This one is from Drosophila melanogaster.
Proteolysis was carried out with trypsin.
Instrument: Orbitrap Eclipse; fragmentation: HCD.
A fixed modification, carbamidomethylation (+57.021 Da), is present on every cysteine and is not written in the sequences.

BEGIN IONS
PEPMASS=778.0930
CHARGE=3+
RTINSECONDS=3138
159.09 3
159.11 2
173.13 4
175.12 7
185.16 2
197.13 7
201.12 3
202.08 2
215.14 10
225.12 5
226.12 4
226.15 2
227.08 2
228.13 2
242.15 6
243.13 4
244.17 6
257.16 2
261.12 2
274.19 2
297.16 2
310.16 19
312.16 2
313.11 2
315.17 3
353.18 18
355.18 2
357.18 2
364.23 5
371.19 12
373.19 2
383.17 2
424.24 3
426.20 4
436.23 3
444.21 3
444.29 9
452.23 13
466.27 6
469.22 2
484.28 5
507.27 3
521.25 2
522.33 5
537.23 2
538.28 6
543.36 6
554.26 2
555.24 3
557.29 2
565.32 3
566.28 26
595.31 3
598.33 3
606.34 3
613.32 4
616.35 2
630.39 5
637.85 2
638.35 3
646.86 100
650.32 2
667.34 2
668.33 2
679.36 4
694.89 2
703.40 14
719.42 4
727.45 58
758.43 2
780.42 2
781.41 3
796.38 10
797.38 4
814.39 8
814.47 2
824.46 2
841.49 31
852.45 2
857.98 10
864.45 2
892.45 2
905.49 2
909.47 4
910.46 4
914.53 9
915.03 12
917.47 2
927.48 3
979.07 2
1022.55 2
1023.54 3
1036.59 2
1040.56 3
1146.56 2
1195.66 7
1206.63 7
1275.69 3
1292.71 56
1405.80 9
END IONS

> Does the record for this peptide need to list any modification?
Yes, modified as follows: biotinylation on K11.

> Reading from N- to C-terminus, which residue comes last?
That is arginine (R).

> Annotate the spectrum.
y1 at 175.12, y2 at 274.19, y4 at 444.29, y5 at 543.36, y6 at 630.39, y7 at 727.45, y7++ at 364.23, y8 at 841.49, y9 at 1195.66, y9++ at 598.33, y10 at 1292.71, y10++ at 646.86, y11 at 1405.80, y11++ at 703.40, b2 at 243.13, b3 at 371.19, b4 at 484.28, b5 at 613.32, b7 at 814.39, b8 at 927.48, b9 at 1040.56, y2-NH3 at 257.16, y8-NH3 at 824.46, y10-NH3 at 1275.69, y10-H2O++ at 637.85, y10-NH3++ at 638.35, y11-NH3++ at 694.89, b2-H2O at 225.12, b3-H2O at 353.18, b4-H2O at 466.27, b5-H2O at 595.31, b7-H2O at 796.38, b8-H2O at 909.47, b8-NH3 at 910.46, b9-H2O at 1022.55, b9-NH3 at 1023.54, a2 at 215.14, int SI-CO at 173.13, int SI at 201.12, int NS at 202.08, int IQ at 242.15, int NSI-H2O at 297.16, int NSI at 315.17, int LEN at 357.18, int PK[Biotin]-CO at 424.24, int LENS at 444.21, int PK[Biotin] at 452.23, int K[Biotin]N at 469.22, int LPK[Biotin] at 565.32, int PK[Biotin]N at 566.28, int LPK[Biotin]N at 679.36

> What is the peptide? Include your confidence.
EIQLENSILPK[Biotin]NPSVGLVR (0.90)

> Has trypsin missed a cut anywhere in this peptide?
No missed cleavages.

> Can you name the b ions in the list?
b2, b3, b4, b5, b7, b8 and b9.